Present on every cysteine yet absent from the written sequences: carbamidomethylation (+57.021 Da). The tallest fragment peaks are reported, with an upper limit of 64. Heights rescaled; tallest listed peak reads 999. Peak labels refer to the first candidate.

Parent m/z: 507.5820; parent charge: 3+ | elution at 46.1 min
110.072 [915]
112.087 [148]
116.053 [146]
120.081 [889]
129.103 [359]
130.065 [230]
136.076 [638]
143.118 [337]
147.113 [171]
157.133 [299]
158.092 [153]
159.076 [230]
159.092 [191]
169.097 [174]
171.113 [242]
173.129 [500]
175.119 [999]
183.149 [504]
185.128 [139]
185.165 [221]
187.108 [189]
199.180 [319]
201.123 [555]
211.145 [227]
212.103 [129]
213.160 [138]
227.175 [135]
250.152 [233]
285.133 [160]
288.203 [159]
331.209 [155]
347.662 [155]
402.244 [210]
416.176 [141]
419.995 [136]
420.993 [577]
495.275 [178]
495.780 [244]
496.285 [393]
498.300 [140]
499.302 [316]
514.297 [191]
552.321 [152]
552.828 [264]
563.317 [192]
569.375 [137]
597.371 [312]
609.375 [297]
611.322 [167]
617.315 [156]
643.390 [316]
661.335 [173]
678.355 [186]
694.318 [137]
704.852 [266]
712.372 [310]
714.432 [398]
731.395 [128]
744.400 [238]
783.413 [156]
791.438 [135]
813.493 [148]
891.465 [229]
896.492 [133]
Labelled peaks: immonium H (110.072) | immonium R-NH3 (112.087) | immonium F (120.081) | y1-NH3 (158.092) | y1 (175.119) | a2 (187.108) | y5^2 (250.152) | y3 (331.209) | y4 (402.244) | int. MFH (416.176) | y5 (499.302) | y8 (744.400) | y9 (891.465)
First choice: VDMFHFTGSPAVGR (probable)
Modified residues: none
Chemical formula: C68H101N19O19S
Calculated mass: 1519.7242 Da
Precursor error: -0.0 ppm
Explained intensity: 28%
Backbone bonds with an ion: 6 of 13
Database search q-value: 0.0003
Taxon: Frankia alni
Precursor neutral mass: 1519.724 Da
Residues whose order the peaks leave open: V1-H5, T7-S9, V12-G13

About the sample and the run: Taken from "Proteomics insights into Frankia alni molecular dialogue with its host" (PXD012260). Organism(s): Frankia alni ACN14a. Sample details: strain: ACN14a. The protease used was trypsin. Which instrument? Q Exactive.